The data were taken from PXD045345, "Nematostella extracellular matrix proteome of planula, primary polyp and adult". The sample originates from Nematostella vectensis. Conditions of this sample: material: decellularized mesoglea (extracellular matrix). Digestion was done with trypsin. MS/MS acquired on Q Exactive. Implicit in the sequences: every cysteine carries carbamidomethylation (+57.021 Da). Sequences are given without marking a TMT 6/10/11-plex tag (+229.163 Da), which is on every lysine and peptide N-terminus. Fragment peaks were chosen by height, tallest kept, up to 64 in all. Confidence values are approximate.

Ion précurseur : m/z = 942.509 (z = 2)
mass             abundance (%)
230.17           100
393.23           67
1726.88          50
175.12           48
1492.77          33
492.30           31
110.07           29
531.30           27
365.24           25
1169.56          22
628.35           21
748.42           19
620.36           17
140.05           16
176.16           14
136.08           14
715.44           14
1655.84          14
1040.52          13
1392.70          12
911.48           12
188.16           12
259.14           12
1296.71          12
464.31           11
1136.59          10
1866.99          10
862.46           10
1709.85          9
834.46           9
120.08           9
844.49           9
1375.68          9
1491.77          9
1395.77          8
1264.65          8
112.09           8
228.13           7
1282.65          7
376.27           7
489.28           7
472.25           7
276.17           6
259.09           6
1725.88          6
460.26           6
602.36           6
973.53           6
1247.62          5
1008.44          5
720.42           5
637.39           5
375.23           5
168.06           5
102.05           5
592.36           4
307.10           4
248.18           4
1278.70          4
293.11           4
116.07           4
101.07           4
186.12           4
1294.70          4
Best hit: YVQQYEEILNVTR (confidence 99%)
PTMs: only the fixed ones
Molecular formula: C82[13C]4H135N20[15N]O26
Monoisotopic mass: 1882.9992 Da
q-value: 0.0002
Measured neutral mass: 1883.003 Da
Stretches of unproven order: none
Interpreted peaks: 101.07 (immonium Q), 102.05 (immonium E), 112.09 (immonium R-17), 136.08 (immonium Y), 175.12 (y1), 228.13 (internal VQ), 230.17 (tag ion), 259.09 (internal EE), 259.14 (y2-17), 276.17 (y2), 293.11 (internal YE), 365.24 (a1), 375.23 (y3), 393.23 (b1), 464.31 (a2), 472.25 (y4-17), 489.28 (y4), 492.30 (b2), 592.36 (a3), 602.36 (y5), 620.36 (b3), 715.44 (y6), 720.42 (a4), 748.42 (b4), 844.49 (y7), 911.48 (b5), 973.53 (y8), 1040.52 (b6), 1136.59 (y9), 1169.56 (b7), 1247.62 (y10-17), 1264.65 (y10), 1282.65 (b8), 1375.68 (y11-17), 1392.70 (y11), 1491.77 (y12)